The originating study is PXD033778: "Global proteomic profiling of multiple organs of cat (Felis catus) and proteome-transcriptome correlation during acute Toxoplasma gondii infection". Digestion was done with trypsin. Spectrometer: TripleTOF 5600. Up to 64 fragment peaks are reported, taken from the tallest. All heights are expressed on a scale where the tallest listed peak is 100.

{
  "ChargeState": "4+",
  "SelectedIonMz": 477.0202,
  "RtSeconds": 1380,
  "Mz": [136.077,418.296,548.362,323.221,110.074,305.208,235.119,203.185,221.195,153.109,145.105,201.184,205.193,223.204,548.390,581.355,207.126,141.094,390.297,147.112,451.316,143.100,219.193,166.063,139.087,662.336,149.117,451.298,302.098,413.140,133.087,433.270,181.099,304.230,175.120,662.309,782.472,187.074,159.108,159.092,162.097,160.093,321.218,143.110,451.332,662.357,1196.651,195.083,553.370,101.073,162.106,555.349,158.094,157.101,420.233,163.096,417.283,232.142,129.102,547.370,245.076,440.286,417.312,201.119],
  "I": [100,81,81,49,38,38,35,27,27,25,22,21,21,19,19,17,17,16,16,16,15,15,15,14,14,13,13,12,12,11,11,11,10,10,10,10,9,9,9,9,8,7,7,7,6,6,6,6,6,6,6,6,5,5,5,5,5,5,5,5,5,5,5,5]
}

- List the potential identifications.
  [+304.2054]-IYQGEDLPHPK[+304.2054]
How sure: 99%

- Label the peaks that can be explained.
  immonium Y at 136.08, b_1 at 418.30, y_2 at 548.36, immonium H at 110.07, tag ion at 305.21, b_2 at 581.36, a_1 at 390.30, y_1 at 451.32, internal GED at 302.10, y_4 at 782.47, y_8 at 1196.65, a_2 at 553.37

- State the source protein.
  GB1/RHD3-type G domain-containing protein (ATL3, A0ABI8AGF4), residues 313 to 323.

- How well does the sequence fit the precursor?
  The m/z calculates to 477.0227, so the error is -5.3 ppm.

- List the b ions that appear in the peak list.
  b1 and b2.

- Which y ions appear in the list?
  y1, y2, y4 and y8.